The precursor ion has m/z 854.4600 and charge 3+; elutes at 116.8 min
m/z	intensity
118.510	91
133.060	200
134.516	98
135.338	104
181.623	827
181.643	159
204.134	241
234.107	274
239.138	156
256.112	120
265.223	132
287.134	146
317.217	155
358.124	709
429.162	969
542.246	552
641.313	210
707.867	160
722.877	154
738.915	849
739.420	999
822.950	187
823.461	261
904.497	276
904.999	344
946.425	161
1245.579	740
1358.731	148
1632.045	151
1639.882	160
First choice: [Acetyl]-GEEAIVLYPAPPIGHLVSMVELGK (prob. 90%)
PTMs: acetylation on the N-terminus; Formula: C118H189N27O34S; Calculated mass: 2560.3611 Da; Intensity explained: 56%; Bond coverage: 9 of 23; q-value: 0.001; Neutral mass: 2560.358 Da; Order not fixed by the main ion series: G1-E3, P9-A10, P11-E21, G23-K24
Fragment annotation:
y2: 204.134
y3: 317.217
b3: 358.124
b4: 429.162
b5: 542.246
b6: 641.313
y14²⁺: 738.915
y14²⁺ 13C: 739.420
y16²⁺: 822.950
y17²⁺: 904.497
y17²⁺ 13C: 904.999

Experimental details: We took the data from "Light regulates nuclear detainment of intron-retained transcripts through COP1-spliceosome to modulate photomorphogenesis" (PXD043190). Organism: Arabidopsis thaliana. Sample details: genotype: DCS3 overexpression (HA tag); treatment: immunoprecipitation bait DCS3 (HA tag). Cleavage enzyme: trypsin. Acquired on Orbitrap Fusion with HCD.